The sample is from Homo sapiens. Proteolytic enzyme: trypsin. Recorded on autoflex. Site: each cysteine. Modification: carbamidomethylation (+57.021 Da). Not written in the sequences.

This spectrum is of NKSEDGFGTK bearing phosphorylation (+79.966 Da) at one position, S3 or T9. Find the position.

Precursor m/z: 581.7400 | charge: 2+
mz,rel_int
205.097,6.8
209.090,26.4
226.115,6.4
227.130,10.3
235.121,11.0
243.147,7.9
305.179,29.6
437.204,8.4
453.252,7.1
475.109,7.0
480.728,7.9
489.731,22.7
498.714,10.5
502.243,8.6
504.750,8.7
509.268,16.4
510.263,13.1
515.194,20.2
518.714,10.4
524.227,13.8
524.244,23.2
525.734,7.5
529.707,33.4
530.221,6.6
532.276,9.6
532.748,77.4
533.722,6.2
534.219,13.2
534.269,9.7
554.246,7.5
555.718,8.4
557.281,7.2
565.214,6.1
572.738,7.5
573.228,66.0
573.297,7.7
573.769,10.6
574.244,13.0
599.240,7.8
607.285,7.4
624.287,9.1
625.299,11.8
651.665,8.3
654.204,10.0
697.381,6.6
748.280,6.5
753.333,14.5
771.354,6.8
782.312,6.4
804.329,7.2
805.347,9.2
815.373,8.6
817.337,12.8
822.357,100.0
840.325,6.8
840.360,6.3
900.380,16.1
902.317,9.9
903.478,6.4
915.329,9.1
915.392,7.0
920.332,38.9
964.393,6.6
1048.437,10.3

The evidence from y(3) at 305.179, y(5) at 509.268 and y(7) at 753.333 fits S3 and not T9. The modified site is S3, giving NKS[+79.9663]EDGFGTK.

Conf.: almost certain
Fragment assignments:
205.097 internal-GF
226.115 b(2)-17
243.147 b(2)
305.179 y(3)
509.268 y(5)
532.748 precursor-98^2
572.738 precursor-18^2
573.228 precursor-17^2
624.287 y(6)
654.204 b(5)
753.333 y(7)
817.337 b(8)-98
822.357 y(8)-98
902.317 y(8)-18
915.329 b(8)
920.332 y(8)
1048.437 y(9)